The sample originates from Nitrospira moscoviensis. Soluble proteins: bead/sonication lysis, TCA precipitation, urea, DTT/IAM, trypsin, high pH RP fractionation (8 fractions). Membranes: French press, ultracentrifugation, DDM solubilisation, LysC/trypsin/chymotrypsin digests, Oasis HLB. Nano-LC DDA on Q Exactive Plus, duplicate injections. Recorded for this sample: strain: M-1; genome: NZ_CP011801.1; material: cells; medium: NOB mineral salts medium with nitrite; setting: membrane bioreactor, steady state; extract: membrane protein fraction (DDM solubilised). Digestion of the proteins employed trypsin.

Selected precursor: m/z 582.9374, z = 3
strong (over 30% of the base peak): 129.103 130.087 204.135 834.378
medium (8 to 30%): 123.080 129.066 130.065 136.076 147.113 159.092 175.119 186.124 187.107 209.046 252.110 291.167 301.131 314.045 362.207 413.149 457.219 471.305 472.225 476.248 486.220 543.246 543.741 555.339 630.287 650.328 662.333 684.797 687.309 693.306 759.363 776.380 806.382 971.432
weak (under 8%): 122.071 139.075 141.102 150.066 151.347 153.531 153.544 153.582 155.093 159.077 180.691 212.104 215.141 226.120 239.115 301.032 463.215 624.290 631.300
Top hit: GATERDGFHNWNASGK
Certainty: 0.99
Lower-ranked matches: -
Modified residues: none; Explained intensity: 68%; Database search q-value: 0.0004; Protein: Putative Vitamin B12 transporter BtuB (NITMOv2_1830, A0A0K2GBC1); Protein's organism: Nitrospira moscoviensis; Measured neutral mass: 1745.790 Da; Residues whose order the peaks leave open: G1-A2, T3-D6
Explained peaks: 129.07 b2, 129.10 y1-H2O, 130.09 y1-NH3, 147.11 y1, 159.08 internal-AS, 159.09 W immonium, 186.12 y2-H2O, 187.11 y2-NH3, 204.14 y2, 212.10 b3-H2O, 252.11 internal-HN, 291.17 y3, 301.13 internal-NW, 362.21 y4, 457.22 y8++, 476.25 y5, 486.22 b9++, 543.25 b10++, 630.29 b6, 662.33 y6, 684.80 b12-NH3++, 687.31 b7, 693.31 b12++, 776.38 y7, 806.38 a8, 834.38 b8, 971.43 b9